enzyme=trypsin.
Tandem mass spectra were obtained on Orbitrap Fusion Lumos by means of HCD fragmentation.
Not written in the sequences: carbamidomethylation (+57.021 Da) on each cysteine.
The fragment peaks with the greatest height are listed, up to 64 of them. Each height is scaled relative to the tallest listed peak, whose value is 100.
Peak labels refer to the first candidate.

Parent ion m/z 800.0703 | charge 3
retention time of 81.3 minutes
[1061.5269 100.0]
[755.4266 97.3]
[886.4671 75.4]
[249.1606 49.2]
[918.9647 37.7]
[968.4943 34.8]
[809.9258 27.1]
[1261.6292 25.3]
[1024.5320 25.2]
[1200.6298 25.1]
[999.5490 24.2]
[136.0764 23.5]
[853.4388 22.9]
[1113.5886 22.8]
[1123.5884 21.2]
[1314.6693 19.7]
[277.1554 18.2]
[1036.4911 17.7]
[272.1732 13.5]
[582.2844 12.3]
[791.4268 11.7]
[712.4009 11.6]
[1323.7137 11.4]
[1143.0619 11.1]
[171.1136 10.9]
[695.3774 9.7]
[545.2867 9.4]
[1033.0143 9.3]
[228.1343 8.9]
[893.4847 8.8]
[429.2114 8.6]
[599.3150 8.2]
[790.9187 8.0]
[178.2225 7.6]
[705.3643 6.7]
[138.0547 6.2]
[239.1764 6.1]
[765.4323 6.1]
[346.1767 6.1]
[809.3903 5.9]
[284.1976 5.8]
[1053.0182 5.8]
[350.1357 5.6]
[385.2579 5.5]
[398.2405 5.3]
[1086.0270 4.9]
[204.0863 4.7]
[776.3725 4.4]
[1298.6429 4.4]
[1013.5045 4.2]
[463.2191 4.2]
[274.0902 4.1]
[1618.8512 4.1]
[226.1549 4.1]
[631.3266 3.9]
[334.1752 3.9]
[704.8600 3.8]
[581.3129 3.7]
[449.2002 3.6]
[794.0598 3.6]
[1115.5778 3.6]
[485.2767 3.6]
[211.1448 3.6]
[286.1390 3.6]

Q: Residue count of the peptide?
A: 20 residues.

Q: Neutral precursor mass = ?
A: 2397.189 Da. Working: subtract the proton mass 1.00728 from the m/z, then multiply by 3.

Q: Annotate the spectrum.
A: y6 (776.3725); y8 +PY (1036.4911); y10 +PK (1261.6292); y10^2 (631.3266); y11^2 +F (704.8600); y13 +PL (1618.8512); y13^2 (809.9258); y14^2 +S (853.4388); y15^2 +M (918.9647); y16^2 +V (968.4943); y17^2 +E (1033.0143); y18^2 +G (1061.5269); y19^2 +Y (1143.0619); b2 +LY (277.1554); b3 +G (334.1752); b4 +E (463.2191); y18-17^2 (1053.0182); a2 (249.1606); precursor-18^3 (794.0598); int. PL (211.1448); int. PK (226.1549); int. GEV (286.1390); int. YGE (350.1357); immonium Y (136.0764)

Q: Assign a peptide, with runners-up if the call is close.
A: LYGEVMSPLFPKPYPNNFER
ID confidence: 0.99
Another precursor seems to contribute: VAINSNIMPICLPR [z=2] - b2 (171.1136); y2 (272.1732); b3 (284.1976); y3 (385.2579); b4 (398.2405); b5 (485.2767); y4 (545.2867); b6 (599.3150); b7 (712.4009); y6 (755.4266); y7 (886.4671); y8 (999.5490); y9 (1113.5886); y10 (1200.6298); y11 (1314.6693)